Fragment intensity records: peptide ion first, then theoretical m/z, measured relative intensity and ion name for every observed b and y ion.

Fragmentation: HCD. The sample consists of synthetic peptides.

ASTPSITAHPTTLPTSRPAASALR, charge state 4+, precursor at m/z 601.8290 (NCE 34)
159.076	4	b2+
175.119	8	y1+
310.182	3	y9+++
376.216	4	y11+++
513.626	12	y15+++
515.294	3	y10++
559.313	8	y16+++
563.820	40	y11++
582.992	2	y17+++
616.674	12	y18+++
620.362	7	y12++
654.369	10	y19+++
670.886	19	y13++
683.380	24	y20+++
685.399	8	y7+
715.731	39	y21+++
721.410	16	y14++
749.413	4	y22+++
769.936	100	y15++
838.466	18	y16++
873.984	7	y17++
924.508	9	y18++
981.050	1	y19++
1024.566	2	y20++

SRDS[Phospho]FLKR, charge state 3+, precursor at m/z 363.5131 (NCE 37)
175.119	100	y1+
208.653	6	y3++
244.140	4	b2+
282.187	3	y4++
303.214	78	y2+
359.167	7	b3+
416.298	70	y3+
526.166	2	b4+
563.366	7	y4+

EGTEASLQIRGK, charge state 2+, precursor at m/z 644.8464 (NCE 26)
147.113	1	y1+
187.071	6	b2+
204.134	9	y2+
288.119	13	b3+
360.235	28	y3+
401.251	4	y7++
417.162	13	b4+
436.769	12	y8++
473.319	28	y4+
488.199	13	b5+
501.291	21	y9++
551.814	36	y10++
575.231	6	b6+
580.325	43	y11++
601.378	49	y5+
688.315	5	b7+
714.462	43	y6+
801.494	100	y7+
816.373	6	b8+
872.531	67	y8+
929.457	4	b9+
1001.574	25	y9+
1085.559	7	b10+
1102.621	3	y10+
1142.580	4	b11+

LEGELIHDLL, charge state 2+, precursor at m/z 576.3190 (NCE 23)
132.102	8	y1+
243.134	66	b2+
245.186	3	y2+
300.155	5	b3+
429.198	8	b4+
454.230	12	b8++
455.256	1	y8++
497.272	28	y4+
510.772	22	b9++
519.777	4	y9++
542.282	6	b5+
610.356	11	y5+
655.366	3	b6+
723.440	13	y6+
792.425	3	b7+
852.483	4	y7+
907.452	12	b8+
909.504	100	y8+
1020.536	18	b9+
1038.547	21	y9+

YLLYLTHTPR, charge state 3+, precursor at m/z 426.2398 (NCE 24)
175.119	2	y1+
255.643	6	y4++
272.172	7	y2+
277.155	43	b2+
306.167	9	y5++
362.709	20	y6++
373.219	10	y3+
390.239	8	b3+
444.240	40	y7++
500.782	100	y8++
510.278	16	y4+
557.324	25	y9++
611.326	27	y5+
724.410	23	y6+
887.473	9	y7+